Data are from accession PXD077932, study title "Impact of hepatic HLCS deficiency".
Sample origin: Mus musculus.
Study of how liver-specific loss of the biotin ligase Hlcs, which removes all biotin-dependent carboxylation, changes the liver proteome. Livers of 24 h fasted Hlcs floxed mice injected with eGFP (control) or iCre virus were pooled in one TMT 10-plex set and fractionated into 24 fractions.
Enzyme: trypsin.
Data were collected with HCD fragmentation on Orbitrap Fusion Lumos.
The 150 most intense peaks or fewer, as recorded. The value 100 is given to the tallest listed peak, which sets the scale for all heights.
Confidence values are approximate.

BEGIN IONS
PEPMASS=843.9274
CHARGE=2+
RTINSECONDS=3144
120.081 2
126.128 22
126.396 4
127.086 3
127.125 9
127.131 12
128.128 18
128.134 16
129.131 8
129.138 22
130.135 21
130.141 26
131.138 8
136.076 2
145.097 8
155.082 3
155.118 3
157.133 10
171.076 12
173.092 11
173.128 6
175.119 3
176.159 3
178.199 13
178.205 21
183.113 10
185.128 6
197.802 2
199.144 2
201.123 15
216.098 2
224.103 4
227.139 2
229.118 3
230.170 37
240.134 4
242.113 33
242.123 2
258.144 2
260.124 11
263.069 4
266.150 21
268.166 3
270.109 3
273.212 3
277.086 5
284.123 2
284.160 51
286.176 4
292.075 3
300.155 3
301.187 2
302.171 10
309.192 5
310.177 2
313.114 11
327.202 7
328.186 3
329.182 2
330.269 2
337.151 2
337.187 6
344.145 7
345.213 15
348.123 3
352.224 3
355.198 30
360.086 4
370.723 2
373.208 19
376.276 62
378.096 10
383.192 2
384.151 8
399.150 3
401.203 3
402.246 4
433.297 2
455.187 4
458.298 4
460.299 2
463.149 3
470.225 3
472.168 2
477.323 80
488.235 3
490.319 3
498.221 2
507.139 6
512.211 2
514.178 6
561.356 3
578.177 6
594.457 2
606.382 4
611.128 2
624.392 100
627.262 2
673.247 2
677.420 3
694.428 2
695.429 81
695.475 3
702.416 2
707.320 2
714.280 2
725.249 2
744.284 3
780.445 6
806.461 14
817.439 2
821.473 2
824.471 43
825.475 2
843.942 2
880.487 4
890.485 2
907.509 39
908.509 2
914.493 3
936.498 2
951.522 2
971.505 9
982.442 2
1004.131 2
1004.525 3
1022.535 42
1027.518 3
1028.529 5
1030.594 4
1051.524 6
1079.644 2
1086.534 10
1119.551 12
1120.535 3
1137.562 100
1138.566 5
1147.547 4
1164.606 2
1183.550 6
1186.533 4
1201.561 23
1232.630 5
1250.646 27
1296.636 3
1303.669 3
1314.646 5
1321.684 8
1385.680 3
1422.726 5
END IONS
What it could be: {"ISTAIDDM(ox)EAFTK(tmt)": 0.99}
Modified residues: oxidation on M8 and a TMT 6/10/11-plex tag on K13
Matched intensity: 78%
Bonds covered: 11 of 12
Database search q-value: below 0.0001
Taxon: Mus musculus
Precursor neutral mass: 1685.840 Da
Order taken from the database: I1-S2
Matched peaks: 376.276 (y1), 477.323 (y2), 624.392 (y3), 695.429 (y4), 824.471 (y5), 971.505 (y6), 1086.534 (y7), 1201.561 (y8), 1314.646 (y9), 1385.680 (y10), 201.123 (b2), 302.171 (b3), 373.208 (b4), 460.299 (y2-NH3), 606.382 (y3-H2O), 677.420 (y4-H2O), 806.461 (y5-H2O), 907.509 (y6-CH4SO), 1022.535 (y7-CH4SO), 1137.562 (y8-CH4SO), 1183.550 (y8-H2O), 1250.646 (y9-CH4SO), 1296.636 (y9-H2O), 1321.684 (y10-CH4SO), 1422.726 (y11-CH4SO), 183.113 (b2-H2O), 284.160 (b3-H2O), 355.198 (b4-H2O), 173.128 (a2), 345.213 (a4), 145.097 (internal-TA-CO), 155.082 (internal-TA-H2O), 157.133 (internal-AI-CO), 173.092 (internal-TA), 185.128 (internal-AI), 229.118 (internal-ID), 242.113 (internal-STA-H2O), 260.124 (internal-STA), 263.069 (internal-DM(ox)), 268.166 (internal-TAI-H2O), 277.086 (internal-M(ox)E), 286.176 (internal-TAI), 300.155 (internal-AID), 344.145 (internal-IDD), 348.123 (internal-M(ox)EA), 378.096 (internal-DDM(ox)), 401.203 (internal-TAID), 463.149 (internal-DM(ox)EA), 507.139 (internal-DDM(ox)E), 120.081 (immonium F), 230.170 (intact tag), 126.128 (tag reporter), 127.125 (tag reporter), 127.131 (tag reporter), 128.128 (tag reporter), 128.134 (tag reporter), 129.131 (tag reporter), 129.138 (tag reporter), 130.135 (tag reporter), 130.141 (tag reporter), 131.138 (tag reporter), 825.475 (y5 isotope), 908.509 (y6-CH4SO isotope), 1138.566 (y8-CH4SO isotope)